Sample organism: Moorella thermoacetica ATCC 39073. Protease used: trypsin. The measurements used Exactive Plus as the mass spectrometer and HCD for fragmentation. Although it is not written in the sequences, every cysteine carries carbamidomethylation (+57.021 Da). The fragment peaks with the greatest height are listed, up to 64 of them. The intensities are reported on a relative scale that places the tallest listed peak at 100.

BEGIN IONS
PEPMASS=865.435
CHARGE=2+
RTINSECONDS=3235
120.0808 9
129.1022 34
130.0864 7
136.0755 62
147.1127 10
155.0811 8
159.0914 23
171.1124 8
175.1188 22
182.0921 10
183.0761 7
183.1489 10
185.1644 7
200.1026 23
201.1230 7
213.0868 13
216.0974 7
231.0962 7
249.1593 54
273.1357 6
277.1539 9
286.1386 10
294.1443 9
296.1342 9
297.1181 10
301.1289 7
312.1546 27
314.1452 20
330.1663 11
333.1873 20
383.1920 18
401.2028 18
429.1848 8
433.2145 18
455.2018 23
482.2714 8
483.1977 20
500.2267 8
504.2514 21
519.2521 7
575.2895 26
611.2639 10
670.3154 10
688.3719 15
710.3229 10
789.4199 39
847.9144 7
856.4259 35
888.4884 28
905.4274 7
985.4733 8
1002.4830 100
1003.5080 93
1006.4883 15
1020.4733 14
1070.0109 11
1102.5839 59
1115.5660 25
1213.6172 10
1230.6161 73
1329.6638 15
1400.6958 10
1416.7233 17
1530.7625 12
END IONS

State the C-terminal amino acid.
Arginine [R].

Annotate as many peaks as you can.
175.1188 y1 | 433.2145 y4 | 504.2514 y5 | 575.2895 y6 | 688.3719 y7 | 789.4199 y8 | 888.4884 y9 | 1003.5080 y10 | 1102.5839 y11 | 1416.7233 y13 | 1530.7625 y14 | 200.1026 b2 | 314.1452 b3 | 500.2267 b4 | 1213.6172 y12-NH3 | 182.0921 b2-H2O | 183.0761 b2-NH3 | 296.1342 b3-H2O | 297.1181 b3-NH3 | 483.1977 b4-NH3 | 710.3229 b6-NH3 | 856.4259 p-H2O 2+ | 201.1230 int(VT) | 216.0974 int(AGS) | 273.1357 int(NW-CO) | 301.1289 int(NW) | 429.1848 int(NWQ) | 159.0914 imm W

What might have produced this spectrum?
1. QANWQVDVTLAAGSNR - 0.99